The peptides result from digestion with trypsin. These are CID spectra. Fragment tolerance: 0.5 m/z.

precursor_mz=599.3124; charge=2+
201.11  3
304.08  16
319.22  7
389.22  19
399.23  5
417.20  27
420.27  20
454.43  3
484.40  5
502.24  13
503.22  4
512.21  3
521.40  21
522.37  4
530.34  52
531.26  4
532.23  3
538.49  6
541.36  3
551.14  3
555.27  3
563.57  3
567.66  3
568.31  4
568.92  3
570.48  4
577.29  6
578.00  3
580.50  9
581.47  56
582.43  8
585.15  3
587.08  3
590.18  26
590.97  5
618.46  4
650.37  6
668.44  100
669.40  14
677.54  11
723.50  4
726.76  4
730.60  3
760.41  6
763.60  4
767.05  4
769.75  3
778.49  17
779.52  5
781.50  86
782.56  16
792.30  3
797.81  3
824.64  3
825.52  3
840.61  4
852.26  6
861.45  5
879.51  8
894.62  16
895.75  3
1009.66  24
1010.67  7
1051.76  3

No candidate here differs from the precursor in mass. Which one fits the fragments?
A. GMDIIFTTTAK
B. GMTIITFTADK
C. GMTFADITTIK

Select A (GMDIIFTTTAK).

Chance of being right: 99%
Matched peaks: [(319.22, "y3"), (420.27, "y4"), (521.40, "y5"), (668.44, "y6"), (781.50, "y7"), (894.62, "y8"), (1009.66, "y9"), (304.08, "b3"), (417.20, "b4"), (530.34, "b5"), (677.54, "b6"), (778.49, "b7"), (879.51, "b8"), (650.37, "y6-H2O"), (763.60, "y7-H2O"), (399.23, "b4-H2O"), (760.41, "b7-H2O"), (861.45, "b8-H2O"), (389.22, "a4"), (590.18, "precursor-H2O++"), (522.37, "y5 13C"), (531.26, "b5 13C"), (669.40, "y6 13C"), (779.52, "b7 13C"), (782.56, "y7 13C"), (895.75, "y8 13C"), (1010.67, "y9 13C")]